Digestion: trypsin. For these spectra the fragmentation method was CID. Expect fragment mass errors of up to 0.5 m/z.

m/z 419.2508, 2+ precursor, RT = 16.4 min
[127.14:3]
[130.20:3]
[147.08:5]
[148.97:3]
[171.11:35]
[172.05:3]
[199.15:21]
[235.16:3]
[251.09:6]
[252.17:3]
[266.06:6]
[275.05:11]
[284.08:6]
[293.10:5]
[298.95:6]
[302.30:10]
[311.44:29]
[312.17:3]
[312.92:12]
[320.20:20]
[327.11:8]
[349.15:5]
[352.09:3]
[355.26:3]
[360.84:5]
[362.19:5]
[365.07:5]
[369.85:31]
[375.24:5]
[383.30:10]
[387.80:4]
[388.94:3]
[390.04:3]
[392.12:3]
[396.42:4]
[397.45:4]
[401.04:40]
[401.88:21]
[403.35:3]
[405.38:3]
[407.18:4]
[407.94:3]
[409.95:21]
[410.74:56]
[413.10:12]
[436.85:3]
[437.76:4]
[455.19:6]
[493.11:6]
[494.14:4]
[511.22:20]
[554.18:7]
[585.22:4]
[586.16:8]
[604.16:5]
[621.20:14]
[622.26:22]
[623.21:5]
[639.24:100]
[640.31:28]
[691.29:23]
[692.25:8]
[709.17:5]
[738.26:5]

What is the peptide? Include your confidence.
#1 VVQQVHK - 99%

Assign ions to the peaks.
147.08: y1 +K | 284.08: y2 +H | 383.30: y3 +V | 511.22: y4 +Q | 639.24: y5 +Q | 320.20: y5 2+ | 738.26: y6 +V | 369.85: y6 2+ | 199.15: b2 +VV | 327.11: b3 +Q | 455.19: b4 +Q | 554.18: b5 +V | 691.29: b6 +H | 266.06: y2-H2O | 622.26: y5-NH3 | 171.11: a2 | 409.95: prec-H2O 2+ | 623.21: y5-NH3 iso1 | 640.31: y5 iso1 | 692.25: b6 iso1

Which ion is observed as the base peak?
The peak at m/z 639.24 is y5: the last 5 residues (QQVHK), charge 1+.

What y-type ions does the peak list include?
y1, y2, y3, y4, y5 and y6.

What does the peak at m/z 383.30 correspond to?
You are looking at y3 at m/z 383.30, which corresponds to the last 3 residues (VHK), charge 1+.